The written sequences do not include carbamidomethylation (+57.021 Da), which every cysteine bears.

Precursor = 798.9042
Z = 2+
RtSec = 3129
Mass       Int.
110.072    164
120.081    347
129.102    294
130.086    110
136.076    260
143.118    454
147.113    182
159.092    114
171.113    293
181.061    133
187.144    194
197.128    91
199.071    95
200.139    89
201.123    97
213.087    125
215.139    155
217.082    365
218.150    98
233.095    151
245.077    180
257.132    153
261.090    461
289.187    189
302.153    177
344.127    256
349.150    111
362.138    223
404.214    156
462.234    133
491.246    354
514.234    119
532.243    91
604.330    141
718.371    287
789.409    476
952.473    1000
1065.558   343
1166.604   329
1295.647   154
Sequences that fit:
- GIMETIYANISDAAK | 0.99
Modified residues: none
Calculated mass: 1595.7865 Da
Mass error: +4.6 ppm
Intensity explained: 82%
Bonds covered: 13 of 14
Organism: Roseburia intestinalis
Residues whose order the peaks leave open: G1-I2
Peak identities: 952.473 = y9, 789.409 = y8, 261.090 = int. ME, 143.118 = a2, 491.246 = y5, 1065.558 = y10, 1166.604 = y11, 129.102 = y1-H2O, 171.113 = b2, 718.371 = y7, 136.076 = imm(Y), 344.127 = int. MET-H2O, 362.138 = int. MET, 187.144 = int. TI-CO, 289.187 = y3, 147.113 = y1, 302.153 = b3, 404.214 = y4, 215.139 = int. TI, 1295.647 = y12, 233.095 = int. ME-CO, 604.330 = y6, 462.234 = int. IYAN, 514.234 = b5-H2O, 349.150 = int. YAN, 130.086 = y1-NH3, 218.150 = y2, 201.123 = y2-NH3, 197.128 = int. TI-H2O, 532.243 = b5, 200.139 = y2-H2O

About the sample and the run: The sample under study is from Roseburia intestinalis L1-82. Experimental condition: strain: L1-82; genome: PRJNA30005; medium: YCFA with 0.5% glucose; time: mid-exponential phase. Proteins were proteolysed with trypsin. Instrument: Q Exactive (fragmentation by HCD).